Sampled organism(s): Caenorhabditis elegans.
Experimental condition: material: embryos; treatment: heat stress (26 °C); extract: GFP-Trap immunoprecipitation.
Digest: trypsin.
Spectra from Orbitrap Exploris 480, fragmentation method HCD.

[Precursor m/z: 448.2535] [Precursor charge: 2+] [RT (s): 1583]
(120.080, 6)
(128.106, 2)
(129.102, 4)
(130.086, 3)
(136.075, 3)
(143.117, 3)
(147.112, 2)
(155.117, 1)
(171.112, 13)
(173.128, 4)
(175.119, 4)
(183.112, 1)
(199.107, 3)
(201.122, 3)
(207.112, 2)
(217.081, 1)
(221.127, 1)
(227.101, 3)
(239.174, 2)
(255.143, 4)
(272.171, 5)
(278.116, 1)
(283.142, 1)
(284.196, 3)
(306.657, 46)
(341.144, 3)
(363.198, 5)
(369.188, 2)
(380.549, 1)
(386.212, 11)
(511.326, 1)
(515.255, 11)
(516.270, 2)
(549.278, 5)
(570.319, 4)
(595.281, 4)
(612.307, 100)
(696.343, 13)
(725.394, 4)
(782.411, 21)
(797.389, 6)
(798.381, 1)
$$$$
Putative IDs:
#1 LGLPENPR - 99%
Modified residues: none
Formula: C39H66N12O12
Monoisotopic mass: 894.4923 Da
Backbone bonds with an ion: 7 of 7
Observed mass: 894.492 Da
Order not fixed by the main ion series: none
Labelled peaks:
175.119  y1
272.171  y2
386.212  y3
515.255  y4
612.307  y5
306.657  y5 2+
725.394  y6
363.198  y6 2+
782.411  y7
171.112  b2
284.196  b3
255.143  y2-NH3
369.188  y3-NH3
595.281  y5-NH3
143.117  a2
199.107  int PE-CO
227.101  int PE
341.144  int PEN